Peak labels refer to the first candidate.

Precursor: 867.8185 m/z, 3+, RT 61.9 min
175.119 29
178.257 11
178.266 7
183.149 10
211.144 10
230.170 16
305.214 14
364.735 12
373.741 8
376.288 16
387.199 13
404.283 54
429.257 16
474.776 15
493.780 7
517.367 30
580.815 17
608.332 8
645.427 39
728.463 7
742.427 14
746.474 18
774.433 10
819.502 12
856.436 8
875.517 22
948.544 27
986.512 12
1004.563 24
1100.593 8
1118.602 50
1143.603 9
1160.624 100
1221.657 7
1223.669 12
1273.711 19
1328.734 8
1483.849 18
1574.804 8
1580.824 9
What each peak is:
y1	175.119
y3	387.199
y4	819.502
y5	948.544
y5++	474.776
y7	1160.624
y7++	580.815
y8	1273.711
y10	1483.849
y10++	742.427
b1	404.283
b2	517.367
b3	645.427
b4	746.474
b5	875.517
b6	1004.563
b7	1118.602
b9	1328.734
y7-NH3	1143.603
b4-H2O	728.463
b7-H2O	1100.593
a1	376.288
int(PL-CO)	183.149
int(PL)	211.144
int(PDEK(tmtpro))	774.433
int(PDEK(tmtpro)PD)	986.512
whole tag	305.214
Candidate sequences:
- (tmtpro)-VLQTEENPLLPDEK(tmtpro)PDR, probability 99%
Elemental formula: C102[13C]14H191N25[15N]4O37
Intensity explained: 82%
Protein match: Ecto-ADP-ribosyltransferase 3 (Art3, Q8R2G4)
Location: 306-322
Protein's organism: Mus musculus
Neutral mass: 2600.434 Da
Residues whose order the peaks leave open: P8-L9, P11-D12, P15-D16

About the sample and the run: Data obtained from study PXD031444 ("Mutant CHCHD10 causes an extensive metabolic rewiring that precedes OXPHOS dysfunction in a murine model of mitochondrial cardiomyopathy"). Source species: Mus musculus. Recorded for this sample: material: heart. Proteins were proteolysed with trypsin. Instrument used: Orbitrap Fusion Lumos. Fragmentation used: HCD.